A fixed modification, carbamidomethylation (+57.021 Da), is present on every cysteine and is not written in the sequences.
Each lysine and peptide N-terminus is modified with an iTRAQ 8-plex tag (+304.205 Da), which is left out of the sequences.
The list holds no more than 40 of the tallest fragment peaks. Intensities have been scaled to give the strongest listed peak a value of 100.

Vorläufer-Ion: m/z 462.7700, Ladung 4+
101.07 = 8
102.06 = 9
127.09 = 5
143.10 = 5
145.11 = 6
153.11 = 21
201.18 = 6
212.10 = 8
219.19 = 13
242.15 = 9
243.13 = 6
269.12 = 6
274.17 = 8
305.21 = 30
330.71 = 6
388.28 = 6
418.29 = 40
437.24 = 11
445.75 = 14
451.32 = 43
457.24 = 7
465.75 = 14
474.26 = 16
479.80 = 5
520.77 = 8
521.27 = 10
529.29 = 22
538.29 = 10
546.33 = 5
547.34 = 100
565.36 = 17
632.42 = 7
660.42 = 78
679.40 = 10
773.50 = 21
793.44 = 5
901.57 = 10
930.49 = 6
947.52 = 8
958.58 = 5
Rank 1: IELLQGPNNNK, 0.90
Molecular formula: C67[13C]14H138N22[15N]2O24; Monoisotopic mass: 1847.0726 Da; Matched intensity: 79%; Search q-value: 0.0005; Residues the ladder does not order: none
Peak assignments:
mz,ion
101.07,imm. Q
102.06,imm. E
212.10,PN internal
242.15,LQ internal
243.13,EL internal
269.12,GPN internal
305.21,tag ion
418.29,b1
437.24,y5-NH3++
445.75,y5++
451.32,y1
465.75,y6-NH3++
474.26,y6++
538.29,y7++
547.34,b2
565.36,y2
632.42,a3
660.42,b3
679.40,y3
773.50,b4
793.44,y4
901.57,b5
930.49,y6-NH3
947.52,y6
958.58,b6

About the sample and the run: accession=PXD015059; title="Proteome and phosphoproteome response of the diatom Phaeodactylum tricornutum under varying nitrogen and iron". The sample was obtained from Phaeodactylum tricornutum. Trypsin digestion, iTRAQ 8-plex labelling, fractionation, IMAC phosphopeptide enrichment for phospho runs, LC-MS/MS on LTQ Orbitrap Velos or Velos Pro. Conditions of this sample: material: cells. The proteins were cleaved with trypsin. Spectrometer: LTQ Orbitrap Velos.